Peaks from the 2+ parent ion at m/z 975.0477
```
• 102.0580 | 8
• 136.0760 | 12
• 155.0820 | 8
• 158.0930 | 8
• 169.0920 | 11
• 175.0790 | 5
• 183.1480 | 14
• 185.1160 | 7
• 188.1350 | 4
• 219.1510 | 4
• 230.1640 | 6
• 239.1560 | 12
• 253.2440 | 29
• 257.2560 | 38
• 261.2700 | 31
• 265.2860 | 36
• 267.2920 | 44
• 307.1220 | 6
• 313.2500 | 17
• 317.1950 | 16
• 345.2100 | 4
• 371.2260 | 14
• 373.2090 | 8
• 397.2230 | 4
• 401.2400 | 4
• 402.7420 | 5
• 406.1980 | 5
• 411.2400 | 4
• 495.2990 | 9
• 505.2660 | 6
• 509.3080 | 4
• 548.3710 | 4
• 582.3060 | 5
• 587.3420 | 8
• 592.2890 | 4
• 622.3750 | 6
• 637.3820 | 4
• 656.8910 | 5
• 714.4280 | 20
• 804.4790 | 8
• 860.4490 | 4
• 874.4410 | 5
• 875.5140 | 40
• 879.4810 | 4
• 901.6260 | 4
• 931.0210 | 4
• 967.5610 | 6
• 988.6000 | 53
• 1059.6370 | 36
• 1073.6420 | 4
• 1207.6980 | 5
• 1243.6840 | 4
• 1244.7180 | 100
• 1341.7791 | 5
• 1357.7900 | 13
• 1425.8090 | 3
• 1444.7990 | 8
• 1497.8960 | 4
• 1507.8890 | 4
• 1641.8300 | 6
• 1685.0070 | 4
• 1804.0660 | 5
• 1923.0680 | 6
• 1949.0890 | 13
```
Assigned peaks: 307.1220 y3; 371.2260 int. AISV; 373.2090 int. SVVS; 406.1980 y4; 505.2660 y5; 548.3710 a3; 592.2890 y6; 804.4790 b5; 875.5140 b6; 988.6000 b7; 1059.6370 b8; 1244.7180 b10; 1357.7900 b11; 1949.0890 prec
Sequences that fit:
1. (tmtpro)-LSAVEAIANAISVVSSN 99%
Modified residues: a TMTpro tag on the N-terminus
Formula: C78[13C]7H146N20[15N]2O29
Precursor error: +0.4 ppm
Explained intensity: 39%
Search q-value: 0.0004
Neutral mass: 1948.081 Da
Cleavage: one end was not made by the enzyme
Residues the ladder does not order: L1-E5, N9-A10, S15-N17

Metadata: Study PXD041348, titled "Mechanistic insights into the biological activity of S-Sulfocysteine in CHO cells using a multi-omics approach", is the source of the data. Taxon: Cricetulus griseus. Enzyme used for proteolysis: trypsin. The data come from timsTOF Pro.